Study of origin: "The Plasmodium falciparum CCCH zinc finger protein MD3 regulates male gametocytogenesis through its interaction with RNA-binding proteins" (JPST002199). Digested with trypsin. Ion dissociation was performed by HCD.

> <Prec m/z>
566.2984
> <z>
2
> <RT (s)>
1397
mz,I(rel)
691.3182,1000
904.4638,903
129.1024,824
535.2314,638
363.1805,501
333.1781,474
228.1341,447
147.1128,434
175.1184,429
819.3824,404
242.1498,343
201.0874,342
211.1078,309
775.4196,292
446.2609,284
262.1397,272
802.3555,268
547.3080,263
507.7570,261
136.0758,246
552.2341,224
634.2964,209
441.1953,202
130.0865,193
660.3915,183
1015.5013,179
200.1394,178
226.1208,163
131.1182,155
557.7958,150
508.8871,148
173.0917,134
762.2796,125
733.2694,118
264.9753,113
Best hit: VQEDLTIADK
Conf.: near certain
PTMs: none
Molecular formula: C48H82N12O19
Calculated mass: 1130.5819 Da
Error: +0.3 ppm
Share of listed intensity explained: 48%
Backbone bonds with an ion: 8 of 9
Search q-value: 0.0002
Order not fixed by the main ion series: V1-Q2
Marked peaks:
y1-H2O	129.1024
y1-NH3	130.0865
y1	147.1128
a2	200.1394
b2-NH3	211.1078
b2	228.1341
y2	262.1397
y3	333.1781
y4	446.2609
y9-H2O++	507.7570
y5	547.3080
y6	660.3915
y7	775.4196
y8	904.4638
y9-NH3	1015.5013
Apparently also in the isolation window: EALQGVGDMGR, 2+, precursor 566.77. Ions: y1 175.1184, b2 201.0874, y3 363.1805, y5 535.2314, y6 634.2964, y7 691.3182, y8 819.3824